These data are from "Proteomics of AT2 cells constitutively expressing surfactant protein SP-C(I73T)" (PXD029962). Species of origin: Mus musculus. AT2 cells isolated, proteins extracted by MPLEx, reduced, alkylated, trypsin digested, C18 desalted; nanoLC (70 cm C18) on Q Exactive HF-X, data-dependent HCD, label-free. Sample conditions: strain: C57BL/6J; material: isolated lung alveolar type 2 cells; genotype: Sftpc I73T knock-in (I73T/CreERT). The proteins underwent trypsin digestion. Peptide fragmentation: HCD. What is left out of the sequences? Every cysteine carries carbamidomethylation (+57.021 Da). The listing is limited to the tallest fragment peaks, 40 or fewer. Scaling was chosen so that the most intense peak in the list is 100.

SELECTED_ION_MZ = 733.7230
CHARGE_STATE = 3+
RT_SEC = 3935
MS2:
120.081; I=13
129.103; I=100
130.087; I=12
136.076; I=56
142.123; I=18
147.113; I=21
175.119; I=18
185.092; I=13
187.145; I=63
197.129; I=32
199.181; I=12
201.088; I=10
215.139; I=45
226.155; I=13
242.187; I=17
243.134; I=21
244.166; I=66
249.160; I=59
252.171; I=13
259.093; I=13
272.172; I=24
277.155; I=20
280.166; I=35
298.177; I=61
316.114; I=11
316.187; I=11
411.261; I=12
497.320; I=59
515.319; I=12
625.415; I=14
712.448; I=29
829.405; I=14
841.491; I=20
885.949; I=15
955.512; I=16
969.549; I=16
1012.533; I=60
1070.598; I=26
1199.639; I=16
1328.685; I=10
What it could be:
1. LTTIIEEAEETQESKPKPR | secure
Theoretical neutral mass: 2198.1430 Da; Mass error: +1.9 ppm; Neutral mass: 2198.147 Da; Stretches of unproven order: L1-T2, E6-A8, P16-K17
Peak annotations:
175.119,y1
187.145,a2
197.129,b2-H2O
201.088,int EA
215.139,b2
226.155,int KP
243.134,int IE
259.093,int EE
272.172,y2
298.177,b3-H2O
316.187,b3
411.261,b4-H2O
497.320,y4
625.415,y5
712.448,y6
829.405,y14++
841.491,y7
885.949,y15++
969.549,y8
1070.598,y9
1199.639,y10
1328.685,y11